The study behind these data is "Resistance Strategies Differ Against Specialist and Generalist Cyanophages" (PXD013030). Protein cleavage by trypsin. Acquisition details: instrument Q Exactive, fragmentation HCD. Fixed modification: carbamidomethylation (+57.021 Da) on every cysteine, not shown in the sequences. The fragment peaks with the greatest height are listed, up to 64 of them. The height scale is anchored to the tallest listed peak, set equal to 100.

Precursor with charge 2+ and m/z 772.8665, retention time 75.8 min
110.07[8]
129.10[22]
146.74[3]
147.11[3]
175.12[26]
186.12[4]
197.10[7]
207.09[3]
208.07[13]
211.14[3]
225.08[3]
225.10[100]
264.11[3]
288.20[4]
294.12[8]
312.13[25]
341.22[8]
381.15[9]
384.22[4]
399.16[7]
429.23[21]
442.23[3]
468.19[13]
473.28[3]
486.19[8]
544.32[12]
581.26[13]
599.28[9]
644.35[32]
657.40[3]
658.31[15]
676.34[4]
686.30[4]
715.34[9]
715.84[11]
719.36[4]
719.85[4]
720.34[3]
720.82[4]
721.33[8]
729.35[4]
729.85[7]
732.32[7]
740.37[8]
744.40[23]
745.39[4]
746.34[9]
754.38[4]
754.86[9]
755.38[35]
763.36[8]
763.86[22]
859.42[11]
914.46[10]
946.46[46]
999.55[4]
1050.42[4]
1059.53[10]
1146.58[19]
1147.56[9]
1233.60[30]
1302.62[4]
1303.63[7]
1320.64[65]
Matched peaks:
- b2, 225.10
- y13, 1320.64
- y9, 946.46
- y12, 1233.60
- y1, 175.12
- b3, 312.13
- y7, 744.40
- prec-H2O 2+, 763.86
- y11, 1146.58
- a7, 658.31
- b5-H2O, 468.19
- b6-H2O, 581.26
- y5, 544.32
- y8, 859.42
- y10, 1059.53
- b6, 599.28
- b4-H2O, 381.15
- imm. H, 110.07
- b5, 486.19
- b3-H2O, 294.12
- a2, 197.10
- b4, 399.16
- b7, 686.30
- y2, 288.20
- y13-H2O, 1302.62
- y14 2+, 729.35
- y4, 473.28
- y14-H2O 2+, 720.34
- b2-H2O, 207.09
Leading candidate: SHSSSISDAEAGQIR, probability 99%
Mods: none; Precursor error: -2.7 ppm; Matched intensity: 64%; Bond coverage: 12 of 14; Order not fixed by the main ion series: A9-E10, G12-Q13